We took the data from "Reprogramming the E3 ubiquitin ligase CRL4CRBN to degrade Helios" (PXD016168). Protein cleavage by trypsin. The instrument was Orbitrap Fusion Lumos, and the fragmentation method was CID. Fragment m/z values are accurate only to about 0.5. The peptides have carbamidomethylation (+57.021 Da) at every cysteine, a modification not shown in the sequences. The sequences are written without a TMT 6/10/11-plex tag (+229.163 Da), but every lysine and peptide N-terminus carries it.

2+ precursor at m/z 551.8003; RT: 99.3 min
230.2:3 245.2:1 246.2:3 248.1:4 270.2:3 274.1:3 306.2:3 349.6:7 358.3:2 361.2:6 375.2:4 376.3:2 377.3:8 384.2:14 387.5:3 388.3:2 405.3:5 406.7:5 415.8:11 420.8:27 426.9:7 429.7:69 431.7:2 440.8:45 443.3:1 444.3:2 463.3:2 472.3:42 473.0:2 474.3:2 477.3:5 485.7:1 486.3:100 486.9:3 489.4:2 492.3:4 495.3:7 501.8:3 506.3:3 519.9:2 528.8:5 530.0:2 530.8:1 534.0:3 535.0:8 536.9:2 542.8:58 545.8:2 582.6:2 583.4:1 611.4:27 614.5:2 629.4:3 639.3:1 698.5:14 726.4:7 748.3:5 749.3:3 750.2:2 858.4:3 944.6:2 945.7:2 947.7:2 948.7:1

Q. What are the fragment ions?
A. b1 377.3; y3 405.3; b5-H2O(2+) 420.8; b5(2+) 429.7; b6(2+) 486.3; y4 492.3; prec-H2O(2+) 542.8; b3 611.4; y5 629.4; b4 698.5; y6 726.4; b5 858.4

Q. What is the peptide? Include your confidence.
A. FPHSCLL (confidence 0.98)

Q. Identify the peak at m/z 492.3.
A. Identity of m/z 492.3: y4 - the last 4 residues (SCLL), charge 1+.

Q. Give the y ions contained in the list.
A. y3, y4, y5 and y6.

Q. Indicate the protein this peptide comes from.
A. Asparaginyl-tRNA synthetase (NARS2, Q96I59), residues 471 to 477.